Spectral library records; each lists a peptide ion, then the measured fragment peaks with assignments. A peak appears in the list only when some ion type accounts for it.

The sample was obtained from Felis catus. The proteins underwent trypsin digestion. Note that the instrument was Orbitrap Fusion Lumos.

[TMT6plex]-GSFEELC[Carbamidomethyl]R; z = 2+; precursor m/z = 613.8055
102.055:7 <E immonium>, 133.042:14 <C(cam) immonium>, 158.092:10 <y1-NH3>, 175.118:38 <y1>, 230.169:44 <tag ion>,
287.191:10 <b1>, 318.122:29 <y2-NH3>, 374.222:10 <b2>, 431.207:6 <y3-NH3>, 448.233:23 <y3>,
521.291:19 <b3>, 577.275:25 <y4>, 604.798:11 <p-H2O^2+>, 605.290:7 <p-NH3^2+>, 622.337:7 <a4>,
650.333:49 <b4>, 751.379:20 <a5>, 779.374:100 <b5>, 853.385:9 <y6>, 864.462:12 <a6>,
892.459:43 <b6>, 940.419:10 <y7>
Chance of being right: 0.99

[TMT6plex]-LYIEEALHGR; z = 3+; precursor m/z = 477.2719
102.055:40 <E immonium>, 110.071:41 <H immonium>, 136.075:19 <Y immonium>, 175.118:27 <y1>, 185.103:24 <y3^2+>,
230.169:100 <tag ion>, 232.140:26 <y2>, 343.253:50 <b1>, 369.198:52 <y3>, 482.282:34 <y4>,
506.316:100 <b2>, 553.318:32 <y5>, 619.399:54 <b3>, 682.361:26 <y6>, 748.441:32 <b4>,
877.483:26 <b5>, 878.486:28 <b5 isotope>
Chance of being right: 0.99

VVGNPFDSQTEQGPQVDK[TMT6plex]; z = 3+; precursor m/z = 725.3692
101.071:15 <Q immonium>, 120.080:10 <F immonium>, 155.081:9 <internal GP>, 171.149:23 <a2>, 199.143:18 <b2>,
226.118:27 <internal PQ>, 230.170:65 <tag ion>, 256.166:8 <b3>, 283.140:18 <internal QGP>, 360.155:19 <internal PFD>,
370.208:10 <b4>, 376.275:100 <y1>, 399.732:10 <y5-NH3^2+>, 408.244:20 <y5^2+>, 491.302:92 <y2>,
491.778:10 <y7-H2O^2+>, 575.244:12 <internal PFDSQ>, 590.370:80 <y3>, 701.404:17 <y4-NH3>, 718.429:19 <y4>,
815.479:37 <y5>, 872.501:32 <y6>
Chance of being right: 0.99

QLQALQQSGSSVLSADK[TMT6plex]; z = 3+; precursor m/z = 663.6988
101.070:12 <a1>, 201.122:8 <internal LS>, 214.154:10 <a2>, 230.169:40 <tag ion>, 242.149:10 <b2>,
313.186:9 <internal LQA>, 353.180:25 <b3-NH3>, 370.207:10 <b3>, 376.275:82 <y1>, 424.218:19 <b4-NH3>,
441.244:12 <b4>, 491.301:54 <y2>, 537.302:8 <b5-NH3>, 554.326:13 <b5>, 562.338:48 <y3>,
649.370:100 <y4>, 682.388:12 <b6>, 762.453:54 <y5>, 1110.552:8 <b11-H2O>
Chance of being right: 0.99